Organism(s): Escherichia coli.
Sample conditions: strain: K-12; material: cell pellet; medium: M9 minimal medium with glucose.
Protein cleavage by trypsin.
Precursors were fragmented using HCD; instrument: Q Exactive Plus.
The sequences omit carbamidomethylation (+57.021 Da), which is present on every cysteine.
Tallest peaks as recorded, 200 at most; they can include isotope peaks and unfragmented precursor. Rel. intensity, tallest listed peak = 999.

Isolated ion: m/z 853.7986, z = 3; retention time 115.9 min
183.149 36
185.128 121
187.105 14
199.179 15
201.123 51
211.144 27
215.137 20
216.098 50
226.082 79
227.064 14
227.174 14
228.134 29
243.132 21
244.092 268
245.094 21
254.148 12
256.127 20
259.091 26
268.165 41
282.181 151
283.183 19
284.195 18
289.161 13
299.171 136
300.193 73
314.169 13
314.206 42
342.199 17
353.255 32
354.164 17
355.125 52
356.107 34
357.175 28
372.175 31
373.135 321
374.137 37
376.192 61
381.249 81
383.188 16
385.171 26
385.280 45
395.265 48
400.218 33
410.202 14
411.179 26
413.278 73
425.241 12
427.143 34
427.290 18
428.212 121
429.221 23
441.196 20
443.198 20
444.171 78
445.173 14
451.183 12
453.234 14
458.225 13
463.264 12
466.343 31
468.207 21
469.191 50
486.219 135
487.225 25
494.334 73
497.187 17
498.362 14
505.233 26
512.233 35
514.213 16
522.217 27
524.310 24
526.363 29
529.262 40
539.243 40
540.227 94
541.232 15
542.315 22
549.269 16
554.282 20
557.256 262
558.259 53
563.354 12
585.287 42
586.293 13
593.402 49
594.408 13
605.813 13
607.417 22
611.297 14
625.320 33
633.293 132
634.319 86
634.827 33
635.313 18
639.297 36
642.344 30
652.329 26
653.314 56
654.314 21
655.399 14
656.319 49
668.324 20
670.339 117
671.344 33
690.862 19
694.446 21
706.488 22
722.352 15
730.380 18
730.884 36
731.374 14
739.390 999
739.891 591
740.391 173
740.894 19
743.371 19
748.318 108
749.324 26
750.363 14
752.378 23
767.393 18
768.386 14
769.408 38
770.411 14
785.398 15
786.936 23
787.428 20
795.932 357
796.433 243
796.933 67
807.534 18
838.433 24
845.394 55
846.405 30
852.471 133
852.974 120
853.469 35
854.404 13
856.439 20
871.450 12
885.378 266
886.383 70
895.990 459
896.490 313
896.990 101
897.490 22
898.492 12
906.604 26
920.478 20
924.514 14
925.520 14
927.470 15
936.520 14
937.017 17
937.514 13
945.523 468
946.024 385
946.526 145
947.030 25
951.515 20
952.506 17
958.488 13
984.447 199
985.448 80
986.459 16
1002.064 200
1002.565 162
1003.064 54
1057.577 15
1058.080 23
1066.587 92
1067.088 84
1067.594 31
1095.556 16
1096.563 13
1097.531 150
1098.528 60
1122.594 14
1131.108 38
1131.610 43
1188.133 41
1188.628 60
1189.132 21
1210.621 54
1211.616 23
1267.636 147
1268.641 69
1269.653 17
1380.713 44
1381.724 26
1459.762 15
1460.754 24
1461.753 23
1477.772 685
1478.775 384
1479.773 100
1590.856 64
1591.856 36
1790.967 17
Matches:
  AINEEIVSLLPLGLLVHDQESNR [0.99]
Monoisotopic mass: 2558.3704 Da; Mass error: +1.4 ppm; Bonds covered: 20 of 22; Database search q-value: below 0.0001; Protein: Phosphotransferase RcsD (rcsD, P39838); Stretches of unproven order: A1-I2, N22-R23
Peak identities: int. LP-CO at 183.149, b(2) at 185.128, int. VS at 187.105, int. LL-CO at 199.179, int. SL at 201.123, int. LP at 211.144, int. EI-CO at 215.137, int. NE-CO at 216.098, int. NE-H2O at 226.082, int. LL at 227.174, int. IN at 228.134, int. EI at 243.132, int. NE at 244.092, int. NE iso1 at 245.094, int. EE at 259.091, int. PLG at 268.165, int. IVS-H2O at 282.181, int. IVS-H2O iso1 at 283.183, int. LGL at 284.195, y(2) at 289.161, b(3) at 299.171, int. IVS at 300.193, int. SLL at 314.206, int. EIV at 342.199, int. EEI-H2O at 354.164, int. NEE-H2O at 355.125, int. INE at 357.175, int. EEI at 372.175, int. NEE at 373.135, int. NEE iso1 at 374.137, y(3) at 376.192, int. LPLG at 381.249, a(4) at 400.218, b(4)-H2O at 410.202, int. IVSL at 413.278, b(4) at 428.212, y(7)++ at 443.198, int. INEE at 486.219, y(4)-H2O at 487.225, int. PLGLL at 494.334, y(4) at 505.233, a(5) at 529.262, b(5)-H2O at 539.243, b(5)-NH3 at 540.227, b(5)-NH3 iso1 at 541.232, y(9)++ at 549.269, b(5) at 557.256, b(5) iso1 at 558.259, int. PLGLLV at 593.402, int. PLGLLV iso1 at 594.408, y(10)++ at 605.813, y(11)-H2O++ at 625.320, y(5) at 633.293, y(11)++ at 634.319, y(11)++ iso1 at 634.827, a(6) at 642.344, b(6)-H2O at 652.329, b(6)-NH3 at 653.314, b(6)-NH3 iso1 at 654.314, b(6) at 670.339, b(6) iso1 at 671.344, y(12)++ at 690.862, y(13)-H2O++ at 730.380, y(13)++ at 739.390, y(13)++ iso1 at 739.891, y(13)++ iso2 at 740.391, y(13)++ iso3 at 740.894, y(6) at 748.318, y(6) iso1 at 749.324, b(7)-NH3 at 752.378, b(7) at 769.408, b(7) iso1 at 770.411, y(14)++ at 795.932, y(14)++ iso1 at 796.433, y(14)++ iso2 at 796.933, b(8)-H2O at 838.433, b(8) at 856.439, y(7) at 885.378, y(7) iso1 at 886.383, y(16)++ at 895.990, y(16)++ iso1 at 896.490, y(16)++ iso2 at 896.990, y(16)++ iso3 at 897.490, y(17)-H2O++ at 936.520, y(17)-H2O++ iso1 at 937.017, y(17)-H2O++ iso2 at 937.514, y(17)++ at 945.523, y(17)++ iso1 at 946.024, y(17)++ iso2 at 946.526, y(17)++ iso3 at 947.030, b(9)-H2O at 951.515, y(8) at 984.447, y(8) iso1 at 985.448, y(8) iso2 at 986.459, y(18)++ at 1002.064, y(18)++ iso1 at 1002.565, y(18)++ iso2 at 1003.064, y(19)-H2O++ at 1057.577, y(19)-NH3++ at 1058.080, y(19)++ at 1066.587, y(19)++ iso1 at 1067.088, y(19)++ iso2 at 1067.594, y(9) at 1097.531, y(9) iso1 at 1098.528, y(20)-NH3++ at 1122.594, y(20)++ at 1131.108, y(20)++ iso1 at 1131.610, y(21)++ at 1188.133, y(21)++ iso1 at 1188.628, y(21)++ iso2 at 1189.132, y(10) at 1210.621, y(10) iso1 at 1211.616, y(11) at 1267.636, y(11) iso1 at 1268.641, y(11) iso2 at 1269.653, y(12) at 1380.713, y(12) iso1 at 1381.724, y(13)-H2O at 1459.762, y(13)-NH3 at 1460.754, y(13)-NH3 iso1 at 1461.753, y(13) at 1477.772, y(13) iso1 at 1478.775, y(13) iso2 at 1479.773, y(14) at 1590.856, y(14) iso1 at 1591.856, y(16) at 1790.967